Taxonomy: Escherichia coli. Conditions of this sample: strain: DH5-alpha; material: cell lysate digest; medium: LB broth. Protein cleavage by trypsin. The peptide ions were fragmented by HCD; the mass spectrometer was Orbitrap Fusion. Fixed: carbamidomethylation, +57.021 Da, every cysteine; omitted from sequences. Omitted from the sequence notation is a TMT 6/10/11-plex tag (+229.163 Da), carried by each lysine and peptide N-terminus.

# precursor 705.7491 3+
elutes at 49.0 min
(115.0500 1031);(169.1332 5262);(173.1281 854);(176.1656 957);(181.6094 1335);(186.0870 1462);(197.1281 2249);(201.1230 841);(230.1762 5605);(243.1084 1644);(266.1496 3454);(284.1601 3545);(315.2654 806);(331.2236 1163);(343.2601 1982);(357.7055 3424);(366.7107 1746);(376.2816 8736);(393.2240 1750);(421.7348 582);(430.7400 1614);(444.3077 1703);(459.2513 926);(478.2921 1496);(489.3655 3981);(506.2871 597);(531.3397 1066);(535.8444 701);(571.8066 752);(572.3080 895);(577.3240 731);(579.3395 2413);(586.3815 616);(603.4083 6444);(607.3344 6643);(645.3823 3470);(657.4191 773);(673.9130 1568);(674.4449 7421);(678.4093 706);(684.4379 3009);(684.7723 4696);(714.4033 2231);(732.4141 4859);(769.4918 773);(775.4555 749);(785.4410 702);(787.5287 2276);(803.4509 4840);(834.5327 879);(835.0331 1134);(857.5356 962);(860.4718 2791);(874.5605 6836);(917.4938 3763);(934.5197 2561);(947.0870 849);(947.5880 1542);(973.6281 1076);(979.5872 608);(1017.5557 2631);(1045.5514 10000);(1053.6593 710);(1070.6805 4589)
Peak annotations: 376.2816 is y_1, 489.3655 is y_2, 603.4083 is y_3, 674.4449 is y_4, 787.5287 is y_5, 874.5605 is y_6, 973.6281 is y_7, 1070.6805 is y_8, 535.8444 is y_8 2+, 343.2601 is b_1, 444.3077 is b_2, 531.3397 is b_3, 645.3823 is b_4, 732.4141 is b_5, 803.4509 is b_6, 860.4718 is b_7, 917.4938 is b_8, 1045.5514 is b_9, 586.3815 is y_3-NH3, 657.4191 is y_4-NH3, 857.5356 is y_6-NH3, 1053.6593 is y_8-NH3, 714.4033 is b_5-H2O, 785.4410 is b_6-H2O, 315.2654 is a_1, 775.4555 is a_6, 1017.5557 is a_9, 115.0500 is internal GG, 169.1332 is internal PV-CO, 173.1281 is internal SL-CO, 186.0870 is internal GQ, 197.1281 is internal PV, 201.1230 is internal SL, 243.1084 is internal GGQ, 266.1496 is internal PVS-H2O, 284.1601 is internal PVS
Likeliest peptide: ITSNSAGGQPVSLANLK
Match confidence: high
Other candidates: none in contention
Calculated monoisotopic mass: 2114.2101 Da; Precursor mass error: +7.3 ppm; Bonds covered: 16 of 16; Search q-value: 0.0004; Protein's organism: Escherichia coli; Observed mass: 2114.225 Da; Specificity: one end was not made by the enzyme; Residues the ladder does not order: none